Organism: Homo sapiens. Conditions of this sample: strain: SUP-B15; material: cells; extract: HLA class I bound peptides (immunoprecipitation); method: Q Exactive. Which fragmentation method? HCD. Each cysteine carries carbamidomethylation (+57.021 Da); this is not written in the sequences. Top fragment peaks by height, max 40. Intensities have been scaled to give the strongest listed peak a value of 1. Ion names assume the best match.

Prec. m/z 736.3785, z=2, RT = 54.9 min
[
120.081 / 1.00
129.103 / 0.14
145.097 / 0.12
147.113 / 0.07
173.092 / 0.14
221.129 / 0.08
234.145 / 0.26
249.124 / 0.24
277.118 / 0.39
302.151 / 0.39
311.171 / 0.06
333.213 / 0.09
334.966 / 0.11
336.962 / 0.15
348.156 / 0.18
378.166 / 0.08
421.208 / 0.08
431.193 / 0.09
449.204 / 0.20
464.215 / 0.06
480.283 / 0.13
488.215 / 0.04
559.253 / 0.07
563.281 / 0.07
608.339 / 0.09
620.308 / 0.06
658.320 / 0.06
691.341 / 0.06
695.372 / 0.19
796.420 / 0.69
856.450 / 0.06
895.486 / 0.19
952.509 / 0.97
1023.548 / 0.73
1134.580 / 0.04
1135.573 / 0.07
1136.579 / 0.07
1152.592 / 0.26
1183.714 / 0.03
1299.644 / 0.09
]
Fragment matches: 147.11: y1 +K; 234.15: y2 +S; 333.21: y3 +V; 480.28: y4 +F; 608.34: y5 +Q; 695.37: y6 +S; 796.42: y7 +T; 895.49: y8 +V; 952.51: y9 +G; 1023.55: y10 +A; 1152.59: y11 +E; 173.09: b2 +AT; 449.20: b4 +FE; 129.10: y1-H2O; 1134.58: y11-H2O; 1135.57: y11-NH3; 302.15: b3-H2O; 431.19: b4-H2O; 559.25: b6-H2O; 658.32: b7-H2O; 145.10: a2; 421.21: a4; 221.13: int. TF-CO; 249.12: int. TF; 277.12: int. FE; 348.16: int. FEA; 378.17: int. TFE; 464.22: int. TSQF; 120.08: F immonium; 1136.58: y11-NH3 iso1
Likeliest peptide: ATFEAGVTSQFVSK
Estimated confidence: confident, 99%
Calculated monoisotopic mass: 1470.7355 Da
Error: +4.7 ppm
Species: Homo sapiens
Order not shown by the fragments: A1-T2